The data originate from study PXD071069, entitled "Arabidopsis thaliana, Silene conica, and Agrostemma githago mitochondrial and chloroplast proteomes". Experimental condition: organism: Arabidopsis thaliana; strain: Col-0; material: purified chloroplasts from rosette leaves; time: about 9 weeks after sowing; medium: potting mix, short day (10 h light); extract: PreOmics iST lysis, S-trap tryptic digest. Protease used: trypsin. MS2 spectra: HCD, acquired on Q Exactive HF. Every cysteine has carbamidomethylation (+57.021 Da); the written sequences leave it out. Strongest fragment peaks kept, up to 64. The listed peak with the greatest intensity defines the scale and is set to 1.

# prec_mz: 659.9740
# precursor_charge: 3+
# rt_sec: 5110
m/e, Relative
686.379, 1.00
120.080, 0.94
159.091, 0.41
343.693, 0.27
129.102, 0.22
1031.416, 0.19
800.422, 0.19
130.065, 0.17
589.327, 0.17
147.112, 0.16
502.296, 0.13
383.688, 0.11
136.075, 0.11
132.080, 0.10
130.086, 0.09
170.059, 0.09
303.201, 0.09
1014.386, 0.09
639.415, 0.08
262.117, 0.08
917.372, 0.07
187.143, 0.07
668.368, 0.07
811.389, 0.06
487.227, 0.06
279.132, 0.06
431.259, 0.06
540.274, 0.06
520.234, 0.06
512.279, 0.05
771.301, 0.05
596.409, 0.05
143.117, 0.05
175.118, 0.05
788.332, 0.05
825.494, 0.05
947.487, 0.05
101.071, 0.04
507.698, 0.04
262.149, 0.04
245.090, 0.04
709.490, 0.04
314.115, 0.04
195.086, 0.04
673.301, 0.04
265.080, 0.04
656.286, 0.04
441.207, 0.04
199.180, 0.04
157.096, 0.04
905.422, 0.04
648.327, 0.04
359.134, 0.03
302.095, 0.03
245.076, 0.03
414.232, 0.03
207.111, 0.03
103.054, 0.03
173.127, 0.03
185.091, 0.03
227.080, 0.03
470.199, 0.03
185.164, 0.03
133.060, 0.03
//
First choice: WGDKWDENFNPSAQGVK (0.99)
Error: -0.8 ppm
Matched intensity: 73%
Observed mass: 1976.900 Da
What each peak is: 147.112: y1, 303.201: y3, 431.259: y4, 502.296: y5, 589.327: y6, 686.379: y7, 343.693: y7²⁺, 800.422: y8, 947.487: y9, 359.134: b3, 487.227: b4, 673.301: b5, 788.332: b6, 917.372: b7, 1031.416: b8, 129.102: y1-H2O, 130.086: y1-NH3, 414.232: y4-NH3, 668.368: y7-H2O, 470.199: b4-NH3, 771.301: b6-NH3, 1014.386: b8-NH3, 507.698: b8-NH3²⁺, 157.096: internal-GV, 185.091: internal-PS, 245.076: internal-DE, 262.117: internal-NF, 441.207: internal-PSAQG, 540.274: internal-PSAQGV, 101.071: imm(Q), 120.080: imm(F), 159.091: imm(W)